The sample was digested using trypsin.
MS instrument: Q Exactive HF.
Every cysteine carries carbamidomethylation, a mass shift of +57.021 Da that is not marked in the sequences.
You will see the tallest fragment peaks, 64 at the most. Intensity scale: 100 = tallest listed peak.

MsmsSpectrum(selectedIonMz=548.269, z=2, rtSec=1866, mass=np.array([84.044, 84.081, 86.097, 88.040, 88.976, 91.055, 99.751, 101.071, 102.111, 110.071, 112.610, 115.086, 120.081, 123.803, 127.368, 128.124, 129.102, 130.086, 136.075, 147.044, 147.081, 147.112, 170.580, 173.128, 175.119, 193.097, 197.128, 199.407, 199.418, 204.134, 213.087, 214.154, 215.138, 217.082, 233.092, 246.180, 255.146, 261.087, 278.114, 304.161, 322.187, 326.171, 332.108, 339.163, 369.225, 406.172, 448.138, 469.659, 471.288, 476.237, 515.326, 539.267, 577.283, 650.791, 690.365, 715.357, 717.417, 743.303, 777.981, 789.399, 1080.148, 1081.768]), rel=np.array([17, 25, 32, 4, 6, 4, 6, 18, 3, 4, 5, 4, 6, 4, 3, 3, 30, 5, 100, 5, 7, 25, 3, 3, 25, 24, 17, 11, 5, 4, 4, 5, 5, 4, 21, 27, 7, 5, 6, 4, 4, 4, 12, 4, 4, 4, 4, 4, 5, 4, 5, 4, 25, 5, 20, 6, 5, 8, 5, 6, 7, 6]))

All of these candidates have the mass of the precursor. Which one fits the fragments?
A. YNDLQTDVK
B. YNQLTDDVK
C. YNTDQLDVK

The answer is B. The b and y ion matches total 3 for A, 7 for B and 3 for C.

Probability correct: 99%
Fragment assignments: 84.044: imm Q-NH3 | 84.081: imm K-NH3 | 86.097: imm L/I | 88.040: imm D | 101.071: imm Q | 129.102: y1-H2O | 130.086: y1-NH3 | 136.075: imm Y | 147.112: y1 | 246.180: y2 | 261.087: b2-NH3 | 278.114: b2 | 332.108: internal TDD | 406.172: b3 | 476.237: y4 | 539.267: prec-H2O++ | 577.283: y5 | 690.365: y6